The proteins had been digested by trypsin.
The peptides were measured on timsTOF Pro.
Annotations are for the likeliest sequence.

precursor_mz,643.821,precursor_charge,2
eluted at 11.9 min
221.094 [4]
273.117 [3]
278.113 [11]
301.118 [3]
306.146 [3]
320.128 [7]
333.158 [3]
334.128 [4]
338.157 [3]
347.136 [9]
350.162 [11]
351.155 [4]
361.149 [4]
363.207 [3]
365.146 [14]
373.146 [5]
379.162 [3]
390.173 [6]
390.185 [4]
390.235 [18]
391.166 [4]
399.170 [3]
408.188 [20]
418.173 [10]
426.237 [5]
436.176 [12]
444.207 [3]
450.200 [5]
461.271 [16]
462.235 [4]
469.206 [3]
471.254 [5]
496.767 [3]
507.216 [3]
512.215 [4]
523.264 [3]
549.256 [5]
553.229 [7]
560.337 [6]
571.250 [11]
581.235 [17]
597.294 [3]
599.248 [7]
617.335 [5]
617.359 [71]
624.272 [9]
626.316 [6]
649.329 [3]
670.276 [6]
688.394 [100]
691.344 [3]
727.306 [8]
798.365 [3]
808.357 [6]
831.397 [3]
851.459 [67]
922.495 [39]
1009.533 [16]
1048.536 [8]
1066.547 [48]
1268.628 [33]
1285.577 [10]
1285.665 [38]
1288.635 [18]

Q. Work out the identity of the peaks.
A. y4 at 390.235; y5 +A at 461.271; y6 +V at 560.337; y7 +G at 617.359; y8 +A at 688.394; y9 +Y at 851.459; y9^2+ at 426.237; y10 +A at 922.495; y11 +S at 1009.533; y12 +G at 1066.547; b2 +GY at 221.094; b3 +G at 278.113; b4 +S at 365.146; b5 +A at 436.176; b6 +Y at 599.248; b7 +A at 670.276; b8 +G at 727.306; y12-H2O at 1048.536; b4-H2O at 347.136; b5-H2O at 418.173; b6-H2O at 581.235; b9-H2O at 808.357; a5 at 408.188; a6 at 571.250; AYA internal at 306.146; YGSA internal at 379.162

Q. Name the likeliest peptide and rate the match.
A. GYGSAYAGVATAAK
Match probability: 99%

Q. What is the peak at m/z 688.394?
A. At m/z 688.394: y8, corresponding to the last 8 residues (AGVATAAK), charge 1+.

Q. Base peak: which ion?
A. m/z 688.394 corresponds to y8, i.e. the last 8 residues (AGVATAAK), charge 1+.